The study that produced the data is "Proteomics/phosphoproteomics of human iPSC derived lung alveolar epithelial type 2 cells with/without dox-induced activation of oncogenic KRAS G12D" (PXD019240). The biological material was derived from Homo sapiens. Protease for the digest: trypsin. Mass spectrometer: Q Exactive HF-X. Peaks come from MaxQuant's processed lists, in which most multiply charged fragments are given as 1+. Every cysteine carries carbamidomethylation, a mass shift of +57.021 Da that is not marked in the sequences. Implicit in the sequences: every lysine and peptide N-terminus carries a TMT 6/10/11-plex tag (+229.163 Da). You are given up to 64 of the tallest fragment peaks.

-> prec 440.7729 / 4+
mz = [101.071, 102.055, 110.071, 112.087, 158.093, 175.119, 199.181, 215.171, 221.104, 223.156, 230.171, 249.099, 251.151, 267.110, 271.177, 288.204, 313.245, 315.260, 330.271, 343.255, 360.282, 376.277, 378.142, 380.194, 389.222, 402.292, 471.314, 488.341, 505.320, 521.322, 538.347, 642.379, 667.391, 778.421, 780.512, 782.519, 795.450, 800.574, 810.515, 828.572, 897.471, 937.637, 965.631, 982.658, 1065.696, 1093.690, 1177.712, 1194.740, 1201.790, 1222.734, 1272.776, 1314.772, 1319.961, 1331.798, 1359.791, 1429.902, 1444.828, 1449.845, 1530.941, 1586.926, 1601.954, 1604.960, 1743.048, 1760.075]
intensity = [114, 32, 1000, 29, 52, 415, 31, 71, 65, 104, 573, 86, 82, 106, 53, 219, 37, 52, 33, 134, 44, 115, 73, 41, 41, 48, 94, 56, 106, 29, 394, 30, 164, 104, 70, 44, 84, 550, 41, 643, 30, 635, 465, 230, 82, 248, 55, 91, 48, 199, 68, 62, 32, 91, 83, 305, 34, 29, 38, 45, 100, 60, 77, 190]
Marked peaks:
mz,ion
175.119,y1 +R
288.204,y2 +L
538.347,y4 +HI
667.391,y5 +E
795.450,y6 +Q
343.255,b1 +I
471.314,b2 +Q
828.572,b3 +K
965.631,b4 +H
1093.690,b5 +Q
1222.734,b6 +E
1359.791,b7 +H
158.093,y1-NH3
271.177,y2-NH3
521.322,y4-NH3
778.421,y6-NH3
389.222,y6-H2O++
315.260,a1
800.574,a3
937.637,a4
1065.696,a5
1194.740,a6
1331.798,a7
1760.075,prec
223.156,internal HI-CO
249.099,internal EH-H2O
251.151,internal HI
267.110,internal EH
380.194,internal EHI
101.071,imm Q
102.055,imm E
110.071,imm H
112.087,imm R-NH3
230.171,tag ion
Best match: IQKHQEHILR
Confidence: very strong, 99%
Chemical formula: C73[13C]8H136N22[15N]2O19 | Monoisotopic mass: 1759.0623 Da | Precursor error: +0.1 ppm | Matched intensity: 78% | From protein: Transcription intermediary factor 1-beta (TRIM28, Q13263) | Protein positions: 338-347 | Taxon: Homo sapiens | Observed mass: 1759.062 Da | Order not shown by the fragments: none